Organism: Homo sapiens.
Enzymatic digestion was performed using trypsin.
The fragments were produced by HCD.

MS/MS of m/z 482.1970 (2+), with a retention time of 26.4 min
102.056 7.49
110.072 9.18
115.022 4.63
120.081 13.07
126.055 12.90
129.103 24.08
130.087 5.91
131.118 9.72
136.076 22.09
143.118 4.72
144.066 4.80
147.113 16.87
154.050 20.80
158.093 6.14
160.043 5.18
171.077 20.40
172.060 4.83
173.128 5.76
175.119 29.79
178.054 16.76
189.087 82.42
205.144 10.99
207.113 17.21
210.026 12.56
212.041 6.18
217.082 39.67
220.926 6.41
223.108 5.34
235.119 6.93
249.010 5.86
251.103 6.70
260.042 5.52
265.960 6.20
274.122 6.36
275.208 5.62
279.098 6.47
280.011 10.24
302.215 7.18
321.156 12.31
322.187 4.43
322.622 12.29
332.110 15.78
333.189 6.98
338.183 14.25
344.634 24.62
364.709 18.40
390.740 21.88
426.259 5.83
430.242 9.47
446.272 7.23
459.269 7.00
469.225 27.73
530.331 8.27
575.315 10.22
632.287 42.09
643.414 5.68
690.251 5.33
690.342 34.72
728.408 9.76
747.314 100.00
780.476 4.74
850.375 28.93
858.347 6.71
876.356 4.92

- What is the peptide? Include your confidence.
  SEDYMYR
Match confidence: almost certain, 99%

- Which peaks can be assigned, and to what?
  {"102.056": "Imm-E", "136.076": "Imm-Y", "158.093": "y1-NH3", "175.119": "y1", "189.087": "a2", "217.082": "b2", "251.103": "internal-DY-CO", "279.098": "internal-DY", "321.156": "y2-NH3", "332.110": "b3", "338.183": "y2", "469.225": "y3", "632.287": "y4", "747.314": "y5", "858.347": "y6-H2O", "876.356": "y6"}
Probably mixed in: LAHLGVQVK [z=2] - y1 147.113, b3 322.187, y5 530.331, y6 643.414, y7 780.476